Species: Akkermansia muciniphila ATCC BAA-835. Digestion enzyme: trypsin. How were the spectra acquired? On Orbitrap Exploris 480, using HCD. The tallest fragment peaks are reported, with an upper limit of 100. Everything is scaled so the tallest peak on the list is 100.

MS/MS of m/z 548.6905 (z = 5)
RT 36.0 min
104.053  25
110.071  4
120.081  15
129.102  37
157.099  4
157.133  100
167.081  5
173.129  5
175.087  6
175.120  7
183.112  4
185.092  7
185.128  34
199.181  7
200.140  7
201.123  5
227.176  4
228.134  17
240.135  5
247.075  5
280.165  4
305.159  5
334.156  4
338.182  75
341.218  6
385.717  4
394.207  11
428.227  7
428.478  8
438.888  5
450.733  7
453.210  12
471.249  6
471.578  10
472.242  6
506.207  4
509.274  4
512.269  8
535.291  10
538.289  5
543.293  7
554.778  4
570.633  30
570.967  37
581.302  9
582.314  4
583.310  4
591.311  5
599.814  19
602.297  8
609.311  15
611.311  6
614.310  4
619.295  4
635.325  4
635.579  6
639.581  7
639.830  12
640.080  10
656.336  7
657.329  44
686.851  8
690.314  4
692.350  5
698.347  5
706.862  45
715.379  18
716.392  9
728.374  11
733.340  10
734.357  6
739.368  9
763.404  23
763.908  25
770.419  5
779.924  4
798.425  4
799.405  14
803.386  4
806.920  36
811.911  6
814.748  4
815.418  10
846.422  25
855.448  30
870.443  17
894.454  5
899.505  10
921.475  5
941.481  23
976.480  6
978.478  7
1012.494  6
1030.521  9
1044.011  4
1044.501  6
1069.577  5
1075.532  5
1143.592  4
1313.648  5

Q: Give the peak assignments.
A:
m/z 175.120: y1
m/z 338.182: y2
m/z 453.210: y3
m/z 581.302: y4
m/z 728.374: y5
m/z 799.405: y6
m/z 870.443: y7
m/z 941.481: y8
m/z 471.249: y8++
m/z 1069.577: y9
m/z 535.291: y9++
m/z 599.814: y10++
m/z 1313.648: y11
m/z 657.329: y11++
m/z 706.862: y12++
m/z 471.578: y12+++
m/z 763.404: y13++
m/z 509.274: y13+++
m/z 806.920: y14++
m/z 538.289: y14+++
m/z 855.448: y15++
m/z 570.633: y15+++
m/z 614.310: y16+++
m/z 978.478: y17++
m/z 1044.011: y18++
m/z 814.748: y21+++
m/z 185.128: b2
m/z 899.505: b8
m/z 591.311: y10-NH3++
m/z 698.347: y12-NH3++
m/z 157.133: a2
m/z 157.099: PS-CO internal
m/z 167.081: PS-H2O internal
m/z 173.129: SL-CO internal
m/z 183.112: SL-H2O internal
m/z 185.092: PS internal
m/z 199.181: LL-CO internal
m/z 200.140: KA internal
m/z 201.123: SL internal
m/z 227.176: LL internal
m/z 228.134: LN internal
m/z 247.075: MD internal
m/z 341.218: LLN internal
m/z 472.242: VDEK internal
m/z 506.207: KMDM internal
m/z 512.269: PSLVD internal
m/z 104.053: M immonium
m/z 120.081: F immonium
m/z 570.967: y15+++ isotope
m/z 763.908: y13++ isotope

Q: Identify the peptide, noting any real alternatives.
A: ALLNLKMDMPSLVDEKAAAFKDYR
Probability correct: 0.99

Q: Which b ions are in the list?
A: b2 and b8.

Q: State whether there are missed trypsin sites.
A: No cut occurred after K6, K16 and K21, so the count is 3.

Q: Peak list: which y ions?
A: y1, y2, y3, y4, y5, y6, y7, y8, y9, y10, y11, y12, y13, y14, y15, y16, y17, y18 and y21.

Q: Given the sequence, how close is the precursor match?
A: Calculated m/z 548.6900 implies an error of +0.9 ppm.